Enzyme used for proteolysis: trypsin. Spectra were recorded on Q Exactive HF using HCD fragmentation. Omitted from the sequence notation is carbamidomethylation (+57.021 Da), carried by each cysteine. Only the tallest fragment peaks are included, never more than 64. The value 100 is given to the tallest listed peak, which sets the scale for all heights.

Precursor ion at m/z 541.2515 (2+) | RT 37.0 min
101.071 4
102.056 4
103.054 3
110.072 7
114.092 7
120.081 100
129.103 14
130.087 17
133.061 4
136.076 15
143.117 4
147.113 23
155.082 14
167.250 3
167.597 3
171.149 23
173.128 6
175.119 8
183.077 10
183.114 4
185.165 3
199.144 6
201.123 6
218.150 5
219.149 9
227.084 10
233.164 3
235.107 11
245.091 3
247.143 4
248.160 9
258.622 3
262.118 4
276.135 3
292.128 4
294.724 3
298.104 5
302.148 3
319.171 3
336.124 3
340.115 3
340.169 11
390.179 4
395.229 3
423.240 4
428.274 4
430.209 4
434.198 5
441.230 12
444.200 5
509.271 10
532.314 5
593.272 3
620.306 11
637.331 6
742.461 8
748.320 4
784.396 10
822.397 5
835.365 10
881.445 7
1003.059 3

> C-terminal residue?
Lysine, written K.

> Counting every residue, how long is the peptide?
The peptide has 9 residues.

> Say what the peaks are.
147.11 [y1] | 248.16 [y2] | 395.23 [y3] | 509.27 [y4] | 637.33 [y5] | 319.17 [y5²⁺] | 784.40 [y6] | 183.08 [b2] | 298.10 [b3] | 129.10 [y1-H2O] | 130.09 [y1-NH3] | 620.31 [y5-NH3] | 155.08 [a2] | 262.12 [int(NF)] | 276.14 [int(FQ)] | 390.18 [int(FQN)] | 101.07 [imm. Q] | 120.08 [imm. F]

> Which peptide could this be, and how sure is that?
(-17.03)-QADFQNFTK - very high, 99%

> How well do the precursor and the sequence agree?
Referenced to the computed m/z of 541.2511, the error is +0.8 ppm.